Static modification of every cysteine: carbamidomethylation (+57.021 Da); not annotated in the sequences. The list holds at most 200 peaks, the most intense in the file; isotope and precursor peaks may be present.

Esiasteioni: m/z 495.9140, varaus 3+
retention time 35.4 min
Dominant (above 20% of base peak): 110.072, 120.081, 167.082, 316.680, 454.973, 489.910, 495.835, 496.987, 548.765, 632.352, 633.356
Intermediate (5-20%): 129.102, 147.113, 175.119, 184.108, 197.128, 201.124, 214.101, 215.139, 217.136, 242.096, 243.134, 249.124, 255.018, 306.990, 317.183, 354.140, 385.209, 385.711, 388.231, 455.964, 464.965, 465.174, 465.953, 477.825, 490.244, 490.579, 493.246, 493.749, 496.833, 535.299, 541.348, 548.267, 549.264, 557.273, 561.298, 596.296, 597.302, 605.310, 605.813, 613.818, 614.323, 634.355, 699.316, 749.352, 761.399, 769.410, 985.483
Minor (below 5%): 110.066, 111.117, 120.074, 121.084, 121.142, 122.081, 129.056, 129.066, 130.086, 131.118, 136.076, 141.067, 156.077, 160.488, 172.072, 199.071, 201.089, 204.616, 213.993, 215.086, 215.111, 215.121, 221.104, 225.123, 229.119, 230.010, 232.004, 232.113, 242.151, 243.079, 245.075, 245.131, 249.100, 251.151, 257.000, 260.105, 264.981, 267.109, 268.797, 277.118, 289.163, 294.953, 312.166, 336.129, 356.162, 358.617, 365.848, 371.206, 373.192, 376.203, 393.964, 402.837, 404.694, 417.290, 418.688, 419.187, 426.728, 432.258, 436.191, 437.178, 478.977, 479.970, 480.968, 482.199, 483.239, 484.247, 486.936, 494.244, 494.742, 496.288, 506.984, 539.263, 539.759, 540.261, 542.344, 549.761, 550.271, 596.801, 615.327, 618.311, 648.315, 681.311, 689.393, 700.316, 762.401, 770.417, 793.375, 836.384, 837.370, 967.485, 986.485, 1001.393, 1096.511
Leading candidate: QMLQSEHPFVNGV [probable, 85%]
Modified residues: none
Elemental formula: C65H100N18O20S
Theoretical neutral mass: 1484.7082 Da
Intensity explained: 51%
Bond coverage: 6 of 12
Taxon: Homo sapiens
Fragment matches: [(632.352, "y6"), (548.765, "y10-NH3^2"), (110.072, "immonium H"), (633.356, "y6 13C"), (489.910, "prec-H2O^3"), (120.081, "immonium F"), (490.244, "prec-H2O^3 13C"), (549.264, "y10-NH3^2 13C"), (699.316, "b6-H2O"), (385.209, "y7^2"), (613.818, "y11^2"), (493.246, "y9^2"), (548.267, "y10-H2O^2"), (535.299, "y5"), (490.579, "prec-H2O^3 13C2"), (614.323, "y11^2 13C"), (493.749, "y9^2 13C"), (605.310, "y11-NH3^2"), (769.410, "y7"), (557.273, "y10^2"), (985.483, "y9"), (605.813, "y11-NH3^2 13C"), (385.711, "y7^2 13C"), (242.096, "b2-H2O"), (634.355, "y6 13C2"), (217.136, "int(PF-CO)"), (418.688, "b7-H2O^2"), (836.384, "b7-H2O"), (484.247, "y9-H2O^2"), (242.151, "int(LQ)"), (770.417, "y7 13C"), (232.113, "a2"), (986.485, "y9 13C"), (245.131, "int(PF)"), (967.485, "y9-H2O"), (700.316, "b6-H2O 13C"), (356.162, "b3-NH3"), (483.239, "b4-H2O"), (373.192, "b3"), (1096.511, "y10-NH3"), (267.109, "int(EH)"), (837.370, "b7-NH3"), (549.761, "y10-NH3^2 13C2"), (243.079, "b2-NH3"), (249.100, "int(EH-H2O)"), (419.187, "b7-H2O^2 13C"), (260.105, "b2"), (121.084, "immonium F 13C")]

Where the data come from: Sample organism: Homo sapiens. MS2 fragmentation method: HCD.